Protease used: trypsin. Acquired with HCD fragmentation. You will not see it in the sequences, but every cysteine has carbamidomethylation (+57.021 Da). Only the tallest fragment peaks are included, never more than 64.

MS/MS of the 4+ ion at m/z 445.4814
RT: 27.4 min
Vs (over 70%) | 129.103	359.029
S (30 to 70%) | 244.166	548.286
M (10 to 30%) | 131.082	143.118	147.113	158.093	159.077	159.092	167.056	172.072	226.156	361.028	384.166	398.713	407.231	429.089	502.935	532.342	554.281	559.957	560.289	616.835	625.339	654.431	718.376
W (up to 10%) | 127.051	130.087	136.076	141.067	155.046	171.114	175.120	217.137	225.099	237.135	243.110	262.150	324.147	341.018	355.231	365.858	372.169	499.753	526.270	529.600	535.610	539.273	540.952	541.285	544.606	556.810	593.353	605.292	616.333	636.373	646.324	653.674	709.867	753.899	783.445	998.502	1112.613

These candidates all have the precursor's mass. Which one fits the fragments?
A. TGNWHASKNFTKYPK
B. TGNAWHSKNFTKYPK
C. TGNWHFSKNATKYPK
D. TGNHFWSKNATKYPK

Result: B, TGNAWHSKNFTKYPK.

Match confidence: 99%
Matched peaks:
m/z 129.103: y1-H2O
m/z 244.166: y2
m/z 159.092: W immonium
m/z 625.339: y10(2+)
m/z 226.156: y2-H2O
m/z 560.289: y14(3+) iso1
m/z 147.113: y1
m/z 407.231: y3
m/z 502.935: y12(3+)
m/z 159.077: b2
m/z 131.082: a2
m/z 718.376: y11(2+)
m/z 559.957: y14(3+)
m/z 709.867: y11-NH3(2+)
m/z 541.285: y13(3+) iso1
m/z 136.076: Y immonium
m/z 243.110: GNA internal
m/z 130.087: y1-NH3
m/z 753.899: y12(2+)
m/z 636.373: y5
m/z 540.952: y13(3+)
m/z 783.445: y6
m/z 556.810: y9(2+)
m/z 1112.613: y9
m/z 539.273: WHSK internal
m/z 616.333: y10-H2O(2+)
m/z 141.067: b2-H2O
m/z 372.169: NAW internal